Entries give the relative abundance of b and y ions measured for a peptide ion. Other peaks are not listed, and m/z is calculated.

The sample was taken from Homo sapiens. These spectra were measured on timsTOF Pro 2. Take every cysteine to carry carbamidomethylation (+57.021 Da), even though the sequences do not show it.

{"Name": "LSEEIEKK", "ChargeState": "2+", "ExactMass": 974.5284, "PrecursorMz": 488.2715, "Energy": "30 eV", "mass_to_charge": [275.208,330.166,404.250,459.209,517.334,646.377,775.420,829.430,862.452], "y": [999,589,410,482,839,214,839,375,820], "annotation": ["y2","b3","y3","b4","y4","y5","y6","b7","y7"]}

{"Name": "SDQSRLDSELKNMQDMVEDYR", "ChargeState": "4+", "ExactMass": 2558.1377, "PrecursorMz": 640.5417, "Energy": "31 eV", "mass_to_charge": [338.182,341.164,406.684,445.204,453.209,582.252,650.768,681.320,687.336,687.342,714.816,802.369,812.361,874.399,879.395,889.401,927.388,1055.446,1131.528,1300.530,1504.706], "y": [856,678,820,321,523,999,178,797,262,856,511,131,488,297,725,559,392,131,404,571,250], "annotation": ["y2","y5(2+)","y6(2+)","b8(2+)","y3","y4","y10(2+)","y5","b12(2+)","b6","y11(2+)","b7","y6","b15(2+)","y14(2+)","b8","y7","y8","b10","y10","b13"]}

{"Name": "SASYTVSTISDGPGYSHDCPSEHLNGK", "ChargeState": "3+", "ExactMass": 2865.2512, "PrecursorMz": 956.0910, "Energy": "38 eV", "mass_to_charge": [318.177,510.219,609.288,696.320,877.881,881.448,935.395,1035.453,1085.977,1179.027], "y": [166,461,154,704,128,768,435,999,192,154], "annotation": ["y3","b5","b6","b7","y16(2+)","y8","y17(2+)","y19(2+)","y20(2+)","y22(2+)"]}

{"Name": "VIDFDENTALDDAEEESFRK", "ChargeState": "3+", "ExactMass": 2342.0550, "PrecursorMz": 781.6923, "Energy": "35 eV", "mass_to_charge": [303.214,328.187,450.282,475.255,537.314,555.757,666.357,669.812,705.331,755.855,795.400,812.876,877.397,934.415,934.911,995.479,1008.445,1065.958,1122.501,1225.533,1338.617,1409.654,1510.702], "y": [169,405,162,67,88,338,135,378,67,371,149,331,162,74,155,203,999,419,310,149,223,209,88], "annotation": ["y2","b3","y3","b4","y4","y9(2+)","y5","y11(2+)","y12(2+)","y13(2+)","y6","y14(2+)","y15(2+)","b8","y16(2+)","y8","y17(2+)","y18(2+)","y19(2+)","y10","y11","y12","y13"]}

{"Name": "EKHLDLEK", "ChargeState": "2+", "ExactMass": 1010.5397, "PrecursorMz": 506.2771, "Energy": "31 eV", "mass_to_charge": [258.145,276.155,389.239,504.266,617.350,754.409], "y": [454,333,878,666,999,939], "annotation": ["b2","y2","y3","y4","y5","y6"]}

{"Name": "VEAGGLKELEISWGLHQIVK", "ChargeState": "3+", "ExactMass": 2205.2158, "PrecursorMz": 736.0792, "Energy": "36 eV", "mass_to_charge": [300.155,359.265,369.237,449.256,487.324,490.787,513.777,613.835,624.383,655.377,794.488,840.478,897.020,897.504,980.568,981.028,989.560,1026.547,1067.600,1139.631], "y": [303,696,734,266,531,759,847,569,594,152,784,594,594,126,126,139,594,278,506,999], "annotation": ["b3","y3","y6(2+)","b9(2+)","y4","y8(2+)","b10(2+)","b12(2+)","y5","b7","y7","y14(2+)","y15(2+)","b9","y8","b18(2+)","y18(2+)","b10","y9","b11"]}

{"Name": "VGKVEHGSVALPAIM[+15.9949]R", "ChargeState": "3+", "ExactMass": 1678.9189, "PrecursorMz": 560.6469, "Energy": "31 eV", "mass_to_charge": [302.168,322.154,384.261,397.711,435.238,447.246,482.764,506.276,584.319,603.328,623.351,650.362,707.383,762.422,787.449,794.416,893.484,964.521,1030.571,1245.695], "y": [705,259,306,635,729,835,118,529,458,999,306,141,540,118,505,270,294,823,588,118], "annotation": ["y5(2+)","y2","b4","b8(2+)","y3","b9(2+)","b10(2+)","y4","y11(2+)","y5","b13(2+)","b6","b7","y14(2+)","y7","b8","b9","b10","y10","b13"]}

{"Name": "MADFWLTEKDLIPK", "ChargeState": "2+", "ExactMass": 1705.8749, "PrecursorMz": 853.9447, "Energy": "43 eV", "mass_to_charge": [244.166,318.112,465.180,470.334,585.361,651.260,713.456,764.344,842.498,943.546,994.434,1056.630,1237.556,1242.709,1350.640,1463.724], "y": [999,301,123,167,156,352,128,218,123,374,61,346,73,123,223,140], "annotation": ["y2","b3","b4","y4","y5","b5","y6","b6","y7","y8","b8","y9","b10","y10","b11","b12"]}

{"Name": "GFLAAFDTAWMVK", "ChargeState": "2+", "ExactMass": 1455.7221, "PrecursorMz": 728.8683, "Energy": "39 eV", "mass_to_charge": [563.301,634.338,735.386,850.413,997.481,1068.518,1139.555], "y": [270,567,675,297,999,270,675], "annotation": ["y4","y5","y6","y7","y8","y9","y10"]}

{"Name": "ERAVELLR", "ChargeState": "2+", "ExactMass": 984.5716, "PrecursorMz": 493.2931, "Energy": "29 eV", "mass_to_charge": [357.188,401.287,456.257,585.299,629.398,698.383,700.435], "y": [234,225,477,999,99,108,513], "annotation": ["b3","y3","b4","b5","y5","b6","y6"]}

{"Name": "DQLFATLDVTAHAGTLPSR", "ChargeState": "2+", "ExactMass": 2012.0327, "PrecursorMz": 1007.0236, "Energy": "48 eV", "mass_to_charge": [244.093,357.177,359.204,504.245,573.336,575.282,701.394,904.441,1003.509,1010.538,1224.633,1337.717,1438.765,1509.802,1654.844], "y": [661,999,768,538,154,369,400,661,676,169,184,154,323,169,323], "annotation": ["b2","b3","y3","b4","y5","b5","y7","b8","b9","y10","y12","y13","y14","y15","b16"]}

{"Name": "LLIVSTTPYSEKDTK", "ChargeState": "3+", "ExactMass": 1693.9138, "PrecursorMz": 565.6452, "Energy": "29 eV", "mass_to_charge": [227.175,248.160,340.259,363.187,435.714,484.240,491.282,534.764,585.288,628.804,678.338,707.357,734.880,967.473,1068.521,1256.600,1355.669], "y": [209,374,295,174,200,999,704,487,539,96,226,921,87,269,96,139,87], "annotation": ["b2","y2","b3","y3","y7(2+)","y8(2+)","y4","y9(2+)","y10(2+)","y11(2+)","y12(2+)","y6","y13(2+)","y8","y9","y11","y12"]}